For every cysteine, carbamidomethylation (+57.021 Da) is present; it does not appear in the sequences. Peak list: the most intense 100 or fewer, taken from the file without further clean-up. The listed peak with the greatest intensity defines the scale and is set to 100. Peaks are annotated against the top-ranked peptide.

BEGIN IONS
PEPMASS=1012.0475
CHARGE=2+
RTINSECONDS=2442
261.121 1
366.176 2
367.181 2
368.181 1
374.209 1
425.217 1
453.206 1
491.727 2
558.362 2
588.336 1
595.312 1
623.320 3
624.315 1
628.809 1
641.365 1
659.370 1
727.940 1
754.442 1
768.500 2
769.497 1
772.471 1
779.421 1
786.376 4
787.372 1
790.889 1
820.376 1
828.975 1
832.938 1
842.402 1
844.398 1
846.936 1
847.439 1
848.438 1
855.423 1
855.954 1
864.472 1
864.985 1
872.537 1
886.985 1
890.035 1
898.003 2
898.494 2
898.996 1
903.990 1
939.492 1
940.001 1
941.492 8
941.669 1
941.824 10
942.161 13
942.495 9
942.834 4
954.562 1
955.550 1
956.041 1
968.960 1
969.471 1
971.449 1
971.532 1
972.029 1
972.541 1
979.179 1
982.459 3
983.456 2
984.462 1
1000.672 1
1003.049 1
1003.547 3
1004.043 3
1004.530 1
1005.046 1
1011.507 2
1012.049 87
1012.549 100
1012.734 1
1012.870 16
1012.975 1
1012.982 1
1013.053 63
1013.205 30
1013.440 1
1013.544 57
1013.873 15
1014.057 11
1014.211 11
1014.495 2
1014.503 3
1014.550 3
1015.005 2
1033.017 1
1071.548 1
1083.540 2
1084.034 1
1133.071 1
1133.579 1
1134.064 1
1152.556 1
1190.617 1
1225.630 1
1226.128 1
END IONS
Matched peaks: 366.18: b_3+ | 453.21: b_4+ | 558.36: y_5+ | 623.32: b_6+ | 768.50: y_7+ | 769.50: y_7+ 13C | 786.38: b_7+ | 787.37: b_7+ 13C | 846.94: b_17++ | 847.44: b_17++ 13C | 898.00: y_18++ | 971.45: b_10+ | 1003.05: prec-H2O++ | 1003.55: prec-NH3++ | 1004.04: prec-NH3++ 13C | 1012.05: prec++ | 1012.55: prec++ 13C
What it could be:
1. DLHSGLYGGAVANPINILAK, probability 99%
Monoisotopic mass: 2022.0898 Da
Error: -4.6 ppm
Share of listed intensity explained: 40%
Bond coverage: 9 of 19
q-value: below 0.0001
Source protein: Acetylornithine deacetylase/Succinyl-diaminopimelate desuccinylase (BB050_01256, A0A1G5B7J1)
Precursor neutral mass: 2022.080 Da
Residues whose order the peaks leave open: D1-L2, G5-L6, G8-A10, V11-N13, P14-I15, N16-I17, L18-K20
Another precursor seems to contribute: TLPYIALVTKPGVTMADLGIPDDNEHKK [z=3] - 588.34: b_5+ | 659.37: b_6+ | 982.46: y_8+ | 1152.56: y_10+

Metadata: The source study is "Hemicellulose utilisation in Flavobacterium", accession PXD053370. The sample was prepared from Flavobacterium sp. F52. The sample was digested using trypsin. Acquisition was done on Orbitrap Fusion.